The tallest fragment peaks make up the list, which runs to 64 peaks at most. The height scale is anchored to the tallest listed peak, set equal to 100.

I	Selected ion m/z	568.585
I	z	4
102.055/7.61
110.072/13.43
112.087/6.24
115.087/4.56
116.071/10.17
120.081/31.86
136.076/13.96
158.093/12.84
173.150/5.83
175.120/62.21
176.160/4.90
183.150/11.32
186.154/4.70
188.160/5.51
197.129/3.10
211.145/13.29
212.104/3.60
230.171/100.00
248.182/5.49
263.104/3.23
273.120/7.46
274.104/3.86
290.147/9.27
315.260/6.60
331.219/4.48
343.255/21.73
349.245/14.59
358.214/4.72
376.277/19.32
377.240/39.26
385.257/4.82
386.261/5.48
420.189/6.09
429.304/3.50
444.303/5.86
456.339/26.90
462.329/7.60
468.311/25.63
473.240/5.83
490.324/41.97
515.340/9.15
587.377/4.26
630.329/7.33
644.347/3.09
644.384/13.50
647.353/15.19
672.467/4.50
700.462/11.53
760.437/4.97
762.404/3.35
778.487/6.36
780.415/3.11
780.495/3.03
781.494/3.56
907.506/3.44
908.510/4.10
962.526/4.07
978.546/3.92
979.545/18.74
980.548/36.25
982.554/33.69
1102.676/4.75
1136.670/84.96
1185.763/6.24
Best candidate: (+229.16)-TLAEIAK(+229.16)VELDNMPLR
Match probability: 90%
Modified residues: a TMT 6/10/11-plex tag on the N-terminus and a TMT 6/10/11-plex tag on K7 | Molecular formula: C95[13C]8H177N23[15N]2O29S | Share of listed intensity explained: 26% | Bonds covered: 7 of 15 | Species: Homo sapiens | Observed mass: 2270.311 Da
Annotated peaks: y1 +R = 175.120, y3 +PL = 385.257, b1 +(+229.16)-T = 331.219, b2 +L = 444.303, b3 +A = 515.340, b4 +E = 644.384, b7 +IAK(+229.16) = 1185.763, y1-17 = 158.093, immonium E = 102.055, immonium R-17 = 112.087, intact tag = 230.171

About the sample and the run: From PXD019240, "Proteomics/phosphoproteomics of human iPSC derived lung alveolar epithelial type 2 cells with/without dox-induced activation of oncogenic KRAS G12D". Sample: Homo sapiens. Conditions of this sample: strain: iPSC line with NKX2-1 GFP and SFTPC tdTomato reporters; material: iPSC-derived alveolar epithelial type 2 cells; genotype: doxycycline-inducible KRAS G12D in AAVS1; extract: whole proteome; tmt mix: doxycycline vs vehicle. Digestion of the proteins employed trypsin. Instrument = Q Exactive HF-X. Note that fragments of known charge are reported as if singly charged.